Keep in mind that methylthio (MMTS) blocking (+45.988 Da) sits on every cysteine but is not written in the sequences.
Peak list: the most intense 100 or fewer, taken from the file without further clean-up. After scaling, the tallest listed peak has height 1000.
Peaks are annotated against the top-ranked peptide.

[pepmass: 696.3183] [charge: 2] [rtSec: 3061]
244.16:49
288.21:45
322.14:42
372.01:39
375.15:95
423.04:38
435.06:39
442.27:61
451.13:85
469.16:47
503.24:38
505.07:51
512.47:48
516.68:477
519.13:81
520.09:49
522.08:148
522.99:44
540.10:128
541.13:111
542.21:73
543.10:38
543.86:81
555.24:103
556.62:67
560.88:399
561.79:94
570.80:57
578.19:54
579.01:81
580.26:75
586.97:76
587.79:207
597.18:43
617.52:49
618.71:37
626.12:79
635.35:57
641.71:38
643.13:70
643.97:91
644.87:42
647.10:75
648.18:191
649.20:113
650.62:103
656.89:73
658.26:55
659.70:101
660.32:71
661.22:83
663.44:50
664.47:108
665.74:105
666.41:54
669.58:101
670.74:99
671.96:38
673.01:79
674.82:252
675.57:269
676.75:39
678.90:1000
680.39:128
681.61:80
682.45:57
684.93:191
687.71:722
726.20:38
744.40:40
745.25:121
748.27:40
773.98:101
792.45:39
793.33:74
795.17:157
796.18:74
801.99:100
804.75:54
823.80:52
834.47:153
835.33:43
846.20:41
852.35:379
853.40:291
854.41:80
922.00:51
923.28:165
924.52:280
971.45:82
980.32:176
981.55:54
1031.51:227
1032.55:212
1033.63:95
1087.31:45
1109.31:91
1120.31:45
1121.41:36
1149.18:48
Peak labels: 244.16 y2 | 372.01 y3 | 451.13 b4-H2O | 469.16 b4 | 519.13 y4 | 522.08 b5-H2O | 522.99 b5-H2O 13C | 540.10 b5 | 543.86 y9^2+ | 597.18 b6 | 648.18 y5 | 726.20 b7-H2O | 795.17 y6 | 796.18 y6 13C | 852.35 y7 | 923.28 y8
Putative peptide: AFSYAGFEM[Oxidation]QPK (confidence 99%)
Formula: C64H90N14O19S | Monoisotopic mass: 1390.6227 Da | Explained intensity: 15% | Bond coverage: 8 of 11 | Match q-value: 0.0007 | Source protein: T-complex protein 1 subunit eta (cct-7, Q9TZS5) | Taxon: Caenorhabditis elegans | Precursor neutral mass: 1390.622 Da | Stretches of unproven order: A1-S3, P11-K12

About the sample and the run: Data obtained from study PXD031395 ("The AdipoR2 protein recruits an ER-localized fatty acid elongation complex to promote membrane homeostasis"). The study covers Caenorhabditis elegans and Homo sapiens. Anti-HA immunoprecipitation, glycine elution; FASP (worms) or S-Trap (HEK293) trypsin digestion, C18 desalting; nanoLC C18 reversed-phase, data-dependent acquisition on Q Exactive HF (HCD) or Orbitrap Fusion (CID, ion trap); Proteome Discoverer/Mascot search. Sample conditions: material: whole worms; genotype: HA::PAQR-2 (endogenous tag); extract: anti-HA immunoprecipitate; method: Orbitrap Fusion, CID ion trap. Cleaved with trypsin. Frag. method: CID. Fragment m/z values are accurate only to about 0.5.